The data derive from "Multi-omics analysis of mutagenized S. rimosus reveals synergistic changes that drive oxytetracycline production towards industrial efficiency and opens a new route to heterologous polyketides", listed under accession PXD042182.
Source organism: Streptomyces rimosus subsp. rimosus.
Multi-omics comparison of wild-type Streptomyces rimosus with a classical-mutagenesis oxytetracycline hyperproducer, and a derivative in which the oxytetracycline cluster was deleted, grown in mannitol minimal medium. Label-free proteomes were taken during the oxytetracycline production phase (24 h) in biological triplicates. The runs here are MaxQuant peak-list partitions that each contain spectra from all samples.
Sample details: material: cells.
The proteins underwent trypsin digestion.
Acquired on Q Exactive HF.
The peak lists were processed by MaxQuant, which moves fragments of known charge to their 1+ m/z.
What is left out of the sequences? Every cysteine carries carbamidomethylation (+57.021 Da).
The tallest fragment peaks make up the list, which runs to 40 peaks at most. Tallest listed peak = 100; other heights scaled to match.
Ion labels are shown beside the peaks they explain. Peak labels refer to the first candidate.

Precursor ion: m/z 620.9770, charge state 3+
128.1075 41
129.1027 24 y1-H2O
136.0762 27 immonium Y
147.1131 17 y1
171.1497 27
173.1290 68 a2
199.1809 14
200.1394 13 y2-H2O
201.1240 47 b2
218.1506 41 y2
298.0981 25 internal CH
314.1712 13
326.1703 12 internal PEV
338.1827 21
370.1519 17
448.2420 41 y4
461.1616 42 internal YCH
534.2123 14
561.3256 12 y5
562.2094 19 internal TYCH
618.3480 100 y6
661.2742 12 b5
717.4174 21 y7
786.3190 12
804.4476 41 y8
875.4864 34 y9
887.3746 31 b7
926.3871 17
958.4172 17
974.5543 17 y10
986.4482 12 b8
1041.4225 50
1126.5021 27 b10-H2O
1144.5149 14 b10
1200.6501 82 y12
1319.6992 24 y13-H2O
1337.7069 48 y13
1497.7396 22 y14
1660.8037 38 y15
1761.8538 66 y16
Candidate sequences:
  VTYCHPEVASVGITEAK	99%
PTMs: only the fixed ones
Molecular formula: C81H129N21O27S
Theoretical neutral mass: 1859.9087 Da
Precursor mass error: +0.2 ppm
Backbone bonds with an ion: 14 of 16
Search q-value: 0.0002
Organism: Streptomyces rimosus
Order not shown by the fragments: P6-E7, T14-E15